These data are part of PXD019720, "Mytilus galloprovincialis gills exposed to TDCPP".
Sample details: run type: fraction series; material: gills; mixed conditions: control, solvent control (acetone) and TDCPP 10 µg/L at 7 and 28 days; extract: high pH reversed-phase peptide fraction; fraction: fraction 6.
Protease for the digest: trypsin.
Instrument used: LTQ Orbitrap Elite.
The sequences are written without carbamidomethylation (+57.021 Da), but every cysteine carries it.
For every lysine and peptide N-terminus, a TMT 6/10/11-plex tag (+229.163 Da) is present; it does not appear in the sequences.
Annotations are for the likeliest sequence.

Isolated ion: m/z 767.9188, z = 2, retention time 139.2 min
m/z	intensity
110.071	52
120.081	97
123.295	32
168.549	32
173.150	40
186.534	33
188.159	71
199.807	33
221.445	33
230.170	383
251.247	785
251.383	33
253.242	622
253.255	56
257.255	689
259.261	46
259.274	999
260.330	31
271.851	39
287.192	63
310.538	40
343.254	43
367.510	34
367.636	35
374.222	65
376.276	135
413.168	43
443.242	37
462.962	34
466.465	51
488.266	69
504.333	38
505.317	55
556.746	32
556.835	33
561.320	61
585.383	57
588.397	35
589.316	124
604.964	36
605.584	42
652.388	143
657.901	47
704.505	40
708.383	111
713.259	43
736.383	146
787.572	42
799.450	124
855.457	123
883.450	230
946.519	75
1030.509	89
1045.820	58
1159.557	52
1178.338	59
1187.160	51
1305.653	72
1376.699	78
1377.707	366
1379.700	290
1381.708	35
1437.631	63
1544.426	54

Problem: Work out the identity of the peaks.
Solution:
376.276  y1 +K
505.317  y2 +E
652.388  y3 +F
799.450  y4 +F
946.519  y5 +F
287.192  b1 +G
374.222  b2 +S
488.266  b3 +N
589.316  b4 +T
736.383  b5 +F
883.450  b6 +F
1030.509  b7 +F
1159.557  b8 +E
561.320  a4
708.383  a5
855.457  a6
120.081  F immonium
230.170  tag ion

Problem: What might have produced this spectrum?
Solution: GSNTFFFEK (0.99)

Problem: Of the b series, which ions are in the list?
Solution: b1, b2, b3, b4, b5, b6, b7 and b8.